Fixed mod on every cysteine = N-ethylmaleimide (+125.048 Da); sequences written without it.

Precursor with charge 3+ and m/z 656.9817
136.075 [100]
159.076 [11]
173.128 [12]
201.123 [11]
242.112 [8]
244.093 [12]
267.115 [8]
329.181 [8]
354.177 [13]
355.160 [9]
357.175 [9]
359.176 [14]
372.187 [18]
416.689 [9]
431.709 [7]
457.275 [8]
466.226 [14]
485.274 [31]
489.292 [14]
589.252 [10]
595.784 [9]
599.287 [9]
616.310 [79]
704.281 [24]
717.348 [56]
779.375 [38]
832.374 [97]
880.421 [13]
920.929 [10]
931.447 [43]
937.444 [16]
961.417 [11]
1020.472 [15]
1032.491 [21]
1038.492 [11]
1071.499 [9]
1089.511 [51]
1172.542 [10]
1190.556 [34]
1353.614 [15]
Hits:
- KGADIMYTGTVDCWRK (near certain)
Modified residues: only the fixed ones | Elemental formula: C86H133N23O26S2 | Intensity explained: 92% | Backbone bonds with an ion: 11 of 15 | Order not fixed by the main ion series: G2-D4, W14-K16
Labelled peaks:
136.075 [100] (imm Y)
159.076 [11] (internal-TG)
173.128 [12] (internal-TV-CO)
201.123 [11] (internal-TV)
242.112 [8] (n/a)
244.093 [12] (internal-GAD)
267.115 [8] (n/a)
329.181 [8] (n/a)
354.177 [13] (b4-H2O)
355.160 [9] (b4-NH3)
357.175 [9] (internal-GADI)
359.176 [14] (y4^2+)
372.187 [18] (b4)
416.689 [9] (y5^2+)
431.709 [7] (b8-H2O^2+)
457.275 [8] (a5)
466.226 [14] (y6^2+)
485.274 [31] (b5)
489.292 [14] (y3)
589.252 [10] (n/a)
595.784 [9] (y9^2+)
599.287 [9] (b6-NH3)
616.310 [79] (b6)
704.281 [24] (n/a)
717.348 [56] (y4)
779.375 [38] (b7)
832.374 [97] (y5)
880.421 [13] (b8)
920.929 [10] (y15^2+)
931.447 [43] (y6)
937.444 [16] (b9)
961.417 [11] (n/a)
1020.472 [15] (b10-H2O)
1032.491 [21] (y7)
1038.492 [11] (b10)
1071.499 [9] (y8-H2O)
1089.511 [51] (y8)
1172.542 [10] (y9-H2O)
1190.556 [34] (y9)
1353.614 [15] (y10)

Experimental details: The origin of the sample is Rattus norvegicus. Conditions of this sample: material: cardiac mitochondria; treatment: ex vivo ischemia-reperfusion; medium: hyperglycemic Krebs-Henseleit buffer. The sample was digested using trypsin. Recorded on Q Exactive HF.